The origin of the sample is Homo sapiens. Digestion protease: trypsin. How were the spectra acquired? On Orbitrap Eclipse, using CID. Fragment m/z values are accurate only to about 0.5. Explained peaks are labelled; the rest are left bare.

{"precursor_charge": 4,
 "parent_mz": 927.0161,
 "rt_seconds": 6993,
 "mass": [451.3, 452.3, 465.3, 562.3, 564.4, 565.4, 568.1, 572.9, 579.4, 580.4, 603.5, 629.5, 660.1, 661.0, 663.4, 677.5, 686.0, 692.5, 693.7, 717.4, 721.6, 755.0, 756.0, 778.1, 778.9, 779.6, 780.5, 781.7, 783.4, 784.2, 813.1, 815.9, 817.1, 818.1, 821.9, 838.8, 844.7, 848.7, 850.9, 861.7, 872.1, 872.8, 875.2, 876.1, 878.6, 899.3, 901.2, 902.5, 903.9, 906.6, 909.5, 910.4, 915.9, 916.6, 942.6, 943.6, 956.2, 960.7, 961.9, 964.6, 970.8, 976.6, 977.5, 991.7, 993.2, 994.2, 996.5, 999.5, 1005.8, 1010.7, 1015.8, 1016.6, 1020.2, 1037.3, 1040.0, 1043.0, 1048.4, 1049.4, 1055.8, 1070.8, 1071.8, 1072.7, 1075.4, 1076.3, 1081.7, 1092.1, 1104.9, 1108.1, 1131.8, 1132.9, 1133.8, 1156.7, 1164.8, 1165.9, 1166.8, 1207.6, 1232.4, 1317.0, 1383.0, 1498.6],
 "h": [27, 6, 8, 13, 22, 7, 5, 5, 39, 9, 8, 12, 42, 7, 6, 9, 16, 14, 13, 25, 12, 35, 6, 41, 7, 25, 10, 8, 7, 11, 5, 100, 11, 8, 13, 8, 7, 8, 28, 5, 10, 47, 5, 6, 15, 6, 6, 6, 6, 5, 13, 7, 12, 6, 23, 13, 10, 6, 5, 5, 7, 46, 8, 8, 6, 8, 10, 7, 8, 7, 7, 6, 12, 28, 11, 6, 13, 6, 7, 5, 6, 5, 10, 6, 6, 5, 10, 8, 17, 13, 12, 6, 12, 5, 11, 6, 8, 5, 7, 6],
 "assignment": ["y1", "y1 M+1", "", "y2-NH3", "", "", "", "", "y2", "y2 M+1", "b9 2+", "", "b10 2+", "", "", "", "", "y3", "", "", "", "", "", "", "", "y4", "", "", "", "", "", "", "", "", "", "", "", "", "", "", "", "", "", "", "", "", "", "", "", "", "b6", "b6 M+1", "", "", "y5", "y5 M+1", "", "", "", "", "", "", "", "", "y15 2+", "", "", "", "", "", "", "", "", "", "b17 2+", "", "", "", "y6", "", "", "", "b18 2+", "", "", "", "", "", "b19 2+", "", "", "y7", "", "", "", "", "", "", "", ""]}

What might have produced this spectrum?
[TMTpro]-LHAGPEPQALPAFSDLEALSLSTLYSLQK[TMTpro]
P(correct): 99%

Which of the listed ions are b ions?
b6, b9, b10, b17, b18 and b19.